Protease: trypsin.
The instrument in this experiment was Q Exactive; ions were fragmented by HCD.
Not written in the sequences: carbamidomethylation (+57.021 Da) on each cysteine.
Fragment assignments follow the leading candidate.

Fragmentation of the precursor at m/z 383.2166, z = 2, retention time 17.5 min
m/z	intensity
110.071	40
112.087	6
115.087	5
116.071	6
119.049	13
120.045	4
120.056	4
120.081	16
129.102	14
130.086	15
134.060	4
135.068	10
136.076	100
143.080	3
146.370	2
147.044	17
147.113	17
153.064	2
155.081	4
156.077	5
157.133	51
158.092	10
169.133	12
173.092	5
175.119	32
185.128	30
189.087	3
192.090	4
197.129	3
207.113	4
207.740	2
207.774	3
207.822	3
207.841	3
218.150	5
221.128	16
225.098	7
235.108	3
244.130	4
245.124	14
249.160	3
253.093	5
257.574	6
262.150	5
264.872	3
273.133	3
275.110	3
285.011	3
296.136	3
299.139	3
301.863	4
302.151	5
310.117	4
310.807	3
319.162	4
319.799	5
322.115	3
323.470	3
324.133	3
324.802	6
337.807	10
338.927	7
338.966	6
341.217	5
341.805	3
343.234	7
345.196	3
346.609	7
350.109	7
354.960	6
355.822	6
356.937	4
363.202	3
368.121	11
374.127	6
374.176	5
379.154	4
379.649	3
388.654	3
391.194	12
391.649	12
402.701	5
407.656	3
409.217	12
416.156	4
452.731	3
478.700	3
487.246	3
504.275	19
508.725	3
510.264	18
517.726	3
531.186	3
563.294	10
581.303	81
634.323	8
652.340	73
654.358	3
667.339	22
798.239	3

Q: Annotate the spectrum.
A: [(112.09, "imm(R-NH3)"), (120.08, "imm(F)"), (157.13, "a2"), (158.09, "y1-NH3"), (175.12, "y1"), (185.13, "b2"), (244.13, "AAT internal"), (245.12, "y2-NH3"), (262.15, "y2"), (391.19, "AATF internal"), (409.22, "y3"), (504.28, "b5"), (510.26, "y4"), (563.29, "y5-H2O"), (581.30, "y5"), (634.32, "y6-H2O"), (652.34, "y6")]

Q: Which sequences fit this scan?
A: IAATFSR
Confidence: 99%

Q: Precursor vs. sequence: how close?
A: That is an error of +0.7 ppm, since the calculated m/z is 383.2163.

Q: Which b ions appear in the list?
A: b2 and b5.

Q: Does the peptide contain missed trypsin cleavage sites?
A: None.

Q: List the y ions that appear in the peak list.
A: y1, y2, y3, y4, y5 and y6.